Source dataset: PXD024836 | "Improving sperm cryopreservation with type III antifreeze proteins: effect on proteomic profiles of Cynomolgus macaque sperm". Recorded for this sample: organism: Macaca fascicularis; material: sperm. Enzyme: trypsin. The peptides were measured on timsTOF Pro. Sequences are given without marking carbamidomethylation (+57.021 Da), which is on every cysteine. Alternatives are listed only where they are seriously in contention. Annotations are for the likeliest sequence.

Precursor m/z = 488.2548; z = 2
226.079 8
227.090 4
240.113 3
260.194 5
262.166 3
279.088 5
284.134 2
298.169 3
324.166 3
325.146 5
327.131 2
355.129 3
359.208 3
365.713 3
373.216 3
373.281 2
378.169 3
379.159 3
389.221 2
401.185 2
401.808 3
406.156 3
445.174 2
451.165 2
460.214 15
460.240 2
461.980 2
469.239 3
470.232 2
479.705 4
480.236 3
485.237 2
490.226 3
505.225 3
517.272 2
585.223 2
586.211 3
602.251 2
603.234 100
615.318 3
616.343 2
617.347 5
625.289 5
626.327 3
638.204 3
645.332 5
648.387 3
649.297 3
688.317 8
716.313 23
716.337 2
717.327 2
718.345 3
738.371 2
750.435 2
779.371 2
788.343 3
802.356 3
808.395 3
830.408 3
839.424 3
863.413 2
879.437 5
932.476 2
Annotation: 260.194 y2+ +LK, 373.281 y3+ +L, 750.435 y6+ +VYD, 226.079 b2+ +QD[Dehydrated], 325.146 b3+ +V, 603.234 b5+ +YD, 716.337 b6+ +L, 830.408 y7-NH3+, 585.223 b5-H2O+, 586.211 b5-NH3+
Best candidate: QD[Dehydrated]VYDLLK - medium
Observed mass: 974.495 Da